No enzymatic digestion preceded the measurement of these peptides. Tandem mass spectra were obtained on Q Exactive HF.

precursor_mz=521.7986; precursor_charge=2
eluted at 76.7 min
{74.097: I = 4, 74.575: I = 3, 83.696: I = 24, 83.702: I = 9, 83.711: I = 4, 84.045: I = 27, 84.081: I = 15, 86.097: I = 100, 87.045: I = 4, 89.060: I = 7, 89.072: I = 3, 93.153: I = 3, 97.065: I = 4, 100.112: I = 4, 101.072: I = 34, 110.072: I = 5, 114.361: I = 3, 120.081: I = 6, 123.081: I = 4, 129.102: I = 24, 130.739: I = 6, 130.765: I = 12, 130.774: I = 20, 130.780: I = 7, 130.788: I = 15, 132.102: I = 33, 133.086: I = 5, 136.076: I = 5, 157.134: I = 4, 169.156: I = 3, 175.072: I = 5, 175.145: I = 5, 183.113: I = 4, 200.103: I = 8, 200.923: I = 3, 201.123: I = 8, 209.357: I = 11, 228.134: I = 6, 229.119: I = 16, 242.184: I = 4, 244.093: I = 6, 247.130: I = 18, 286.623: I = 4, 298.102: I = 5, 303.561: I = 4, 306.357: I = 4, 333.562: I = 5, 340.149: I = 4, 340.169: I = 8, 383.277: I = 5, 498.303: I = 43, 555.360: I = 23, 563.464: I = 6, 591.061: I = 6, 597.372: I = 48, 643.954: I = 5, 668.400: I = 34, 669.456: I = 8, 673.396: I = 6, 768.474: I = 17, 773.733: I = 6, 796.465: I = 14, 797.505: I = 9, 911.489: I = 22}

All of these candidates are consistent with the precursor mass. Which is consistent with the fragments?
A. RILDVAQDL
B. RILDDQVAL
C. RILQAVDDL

Option: A; peptide: RILDVAQDL.

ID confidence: near certain, 99%
Peak annotations: 84.045 is imm. Q-NH3, 86.097 is imm. L/I, 101.072 is imm. Q, 132.102 is y1, 200.103 is internal-AQ, 229.119 is y2-H2O, 244.093 is internal-QD, 247.130 is y2, 383.277 is b3, 498.303 is b4, 597.372 is b5, 668.400 is b6, 768.474 is a7, 796.465 is b7, 911.489 is b8